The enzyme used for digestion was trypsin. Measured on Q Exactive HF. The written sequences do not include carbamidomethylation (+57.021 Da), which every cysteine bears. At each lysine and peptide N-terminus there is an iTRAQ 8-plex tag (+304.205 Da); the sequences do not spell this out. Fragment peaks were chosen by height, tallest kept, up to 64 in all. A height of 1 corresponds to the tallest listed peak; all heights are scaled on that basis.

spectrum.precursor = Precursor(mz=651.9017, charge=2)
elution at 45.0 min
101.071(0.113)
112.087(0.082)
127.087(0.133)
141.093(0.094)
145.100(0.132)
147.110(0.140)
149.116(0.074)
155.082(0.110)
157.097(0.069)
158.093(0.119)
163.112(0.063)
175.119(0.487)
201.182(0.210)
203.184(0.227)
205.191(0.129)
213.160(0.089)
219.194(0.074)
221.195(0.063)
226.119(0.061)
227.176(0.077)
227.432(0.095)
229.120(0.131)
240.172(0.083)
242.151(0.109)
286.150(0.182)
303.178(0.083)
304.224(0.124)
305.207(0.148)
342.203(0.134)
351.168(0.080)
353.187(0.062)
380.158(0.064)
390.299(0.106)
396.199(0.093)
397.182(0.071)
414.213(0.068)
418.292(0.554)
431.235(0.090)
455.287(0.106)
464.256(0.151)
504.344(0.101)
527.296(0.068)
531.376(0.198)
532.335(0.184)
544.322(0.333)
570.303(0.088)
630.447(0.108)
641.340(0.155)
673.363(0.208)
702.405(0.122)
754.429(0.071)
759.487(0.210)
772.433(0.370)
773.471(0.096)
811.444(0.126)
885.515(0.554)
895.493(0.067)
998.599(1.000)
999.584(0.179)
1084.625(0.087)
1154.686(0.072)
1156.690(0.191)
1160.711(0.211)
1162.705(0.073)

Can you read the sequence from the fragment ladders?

For the precursor at m/z 651.9017 in charge state 2+, the neutral mass is 1301.789 Da.

The y ladder begins at 19.018 (water plus a proton) and is read from the C-terminus:
y1 175.119: +156.101 = R
y2 303.178: +128.059 = Q
y3 431.235: +128.057 = Q
y4 544.322: +113.087 = L/I
y5 673.363: +129.041 = E
y6 772.433: +99.070 = V
y7 885.515: +113.082 = L/I
From the final y ion to the full peptide (MH+): 417.28 = L/I with the terminal +304.21

Starting from a proton (1.007), the b series reads from the N-terminus:
b1 418.292: +417.285 = L/I with the terminal +304.21
b2 531.376: +113.084 = L/I
b3 630.447: +99.071 = V
b4 759.487: +129.040 = E

The spectrum is assigned to LIVELQQR, calculated mass 1301.797 Da. Note that the steps do not separate L from I.

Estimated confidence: near certain, 99%
Ions assigned:
418.292: b_1
885.515: y_7
175.119: y_1
772.433: y_6
544.322: y_4
759.487: b_4
673.363: y_5
531.376: b_2
286.150: y_2-17
342.203: internal-IVE
158.093: y_1-17
101.071: imm(Q)
630.447: b_3
390.299: a_1
455.287: internal-IVEL
431.235: y_3
303.178: y_2
112.087: imm(R-17)
754.429: y_6-18
414.213: y_3-17
527.296: y_4-17